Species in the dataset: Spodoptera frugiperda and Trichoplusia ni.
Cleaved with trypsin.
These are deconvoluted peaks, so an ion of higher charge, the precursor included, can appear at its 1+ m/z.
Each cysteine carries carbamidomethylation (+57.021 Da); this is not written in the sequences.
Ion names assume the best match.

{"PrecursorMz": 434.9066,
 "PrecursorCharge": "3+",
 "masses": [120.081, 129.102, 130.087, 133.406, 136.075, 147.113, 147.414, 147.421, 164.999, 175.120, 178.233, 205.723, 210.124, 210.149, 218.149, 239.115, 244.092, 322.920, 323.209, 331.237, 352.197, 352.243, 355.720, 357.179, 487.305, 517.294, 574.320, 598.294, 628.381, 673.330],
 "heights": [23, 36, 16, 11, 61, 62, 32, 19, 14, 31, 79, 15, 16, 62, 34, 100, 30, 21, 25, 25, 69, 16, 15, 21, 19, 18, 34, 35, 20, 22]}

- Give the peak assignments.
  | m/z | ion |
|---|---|
| 147.113 | y1 |
| 218.149 | y2 |
| 331.237 | y3 |
| 574.320 | y5 |
| 239.115 | b2 |
| 352.197 | b3 |
| 129.102 | y1-H2O |
| 130.087 | y1-NH3 |
| 598.294 | b5-H2O |
| 244.092 | int DQ |
| 357.179 | int LDQ |
| 136.075 | imm(Y) |

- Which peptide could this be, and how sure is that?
  THIYTLDQLAK (0.99)

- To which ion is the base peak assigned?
  It is b2 at m/z 239.115: the first 2 residues (TH), charge 1+.

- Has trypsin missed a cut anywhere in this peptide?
  No missed sites.

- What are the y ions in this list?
  y1, y2, y3 and y5.

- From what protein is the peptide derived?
  Deoxyribodipyrimidine photo-lyase (LOC113502134, A0A7E5WF40, Trichoplusia ni), residues 393 to 403 (not unique: other genes encoding it, 1).